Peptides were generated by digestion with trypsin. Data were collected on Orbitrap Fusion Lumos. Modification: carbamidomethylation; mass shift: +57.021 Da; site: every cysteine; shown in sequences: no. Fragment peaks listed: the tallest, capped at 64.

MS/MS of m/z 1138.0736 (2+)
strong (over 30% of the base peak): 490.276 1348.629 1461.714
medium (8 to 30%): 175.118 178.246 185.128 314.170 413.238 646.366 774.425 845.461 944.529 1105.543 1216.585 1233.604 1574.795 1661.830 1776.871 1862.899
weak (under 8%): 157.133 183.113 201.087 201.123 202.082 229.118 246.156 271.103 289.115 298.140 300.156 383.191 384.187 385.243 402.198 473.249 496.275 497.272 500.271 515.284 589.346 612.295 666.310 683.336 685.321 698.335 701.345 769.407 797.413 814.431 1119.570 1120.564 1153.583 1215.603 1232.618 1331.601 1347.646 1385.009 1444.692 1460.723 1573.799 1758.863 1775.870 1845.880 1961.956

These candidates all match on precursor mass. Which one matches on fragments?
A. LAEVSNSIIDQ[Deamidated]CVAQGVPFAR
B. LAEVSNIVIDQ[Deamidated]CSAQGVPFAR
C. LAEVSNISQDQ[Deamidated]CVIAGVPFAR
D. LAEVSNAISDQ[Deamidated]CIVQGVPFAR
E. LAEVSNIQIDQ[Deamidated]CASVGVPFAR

Choose A, LAEVSNSIIDQ[Deamidated]CVAQGVPFAR. The number of matched b and y ions is 23 for A, 15 for B, 15 for C, 14 for D and 13 for E.

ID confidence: 85%
Ion assignments:
a2: 157.13
y1: 175.12
SI-H2O internal: 183.11
b2: 185.13
AE internal: 201.09
SI internal: 201.12
SN internal: 202.08
EV internal: 229.12
y2: 246.16
SNS-H2O internal: 271.10
SNS internal: 289.12
AEV internal: 300.16
b3: 314.17
a4: 385.24
SNSI internal: 402.20
b4: 413.24
y4-NH3: 473.25
y4: 490.28
b5: 500.27
y5: 589.35
y6: 646.37
y12-NH3 2+: 666.31
b7-H2O: 683.34
b7: 701.35
y7: 774.43
b8: 814.43
y8: 845.46
y9: 944.53
y11-NH3: 1216.59
y11: 1233.60
b12: 1331.60
y12: 1348.63
y13-NH3: 1444.69
y13: 1461.71
y14: 1574.80
y15: 1661.83
y16: 1775.87
y16 isotope: 1776.87
y17-NH3: 1845.88
y17: 1862.90
y18: 1961.96